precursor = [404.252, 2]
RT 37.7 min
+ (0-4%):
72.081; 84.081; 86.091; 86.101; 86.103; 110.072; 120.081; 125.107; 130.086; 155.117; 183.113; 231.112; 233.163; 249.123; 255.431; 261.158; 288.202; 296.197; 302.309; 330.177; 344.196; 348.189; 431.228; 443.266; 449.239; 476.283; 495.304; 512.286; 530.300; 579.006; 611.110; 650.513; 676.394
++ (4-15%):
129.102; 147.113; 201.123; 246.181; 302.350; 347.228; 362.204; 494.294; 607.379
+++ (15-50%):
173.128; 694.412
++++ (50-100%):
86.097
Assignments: [(147.113, "y_1 +K"), (246.181, "y_2 +V"), (347.228, "y_3 +T"), (494.294, "y_4 +F"), (607.379, "y_5 +L"), (694.412, "y_6 +S"), (201.123, "b_2 +LS"), (129.102, "y_1-H2O"), (130.086, "y_1-NH3"), (476.283, "y_4-H2O"), (183.113, "b_2-H2O"), (296.197, "b_3-H2O"), (443.266, "b_4-H2O"), (173.128, "a_2"), (231.112, "int. FT-H2O"), (233.163, "int. LF-CO"), (249.123, "int. FT"), (261.158, "int. LF"), (344.196, "int. LFT-H2O"), (348.189, "int. SLF"), (362.204, "int. LFT"), (449.239, "int. SLFT"), (72.081, "V immonium"), (84.081, "K-NH3 immonium"), (86.097, "L/I immonium"), (120.081, "F immonium")]
Candidates, best first:
- LSLFTVK (very high, 99%)
Bonds covered: 6 of 6
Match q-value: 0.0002
Measured neutral mass: 806.489 Da

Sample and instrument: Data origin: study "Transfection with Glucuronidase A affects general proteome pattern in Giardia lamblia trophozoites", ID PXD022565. The biological material was derived from Giardia duodenalis assemblage B. Recorded for this sample: strain: WBC6; material: trophozoites; genotype: wild type (untransfected); medium: modified TYI-S-33. The proteins were cleaved with trypsin. Tandem mass spectra were obtained on Q Exactive HF by means of HCD fragmentation.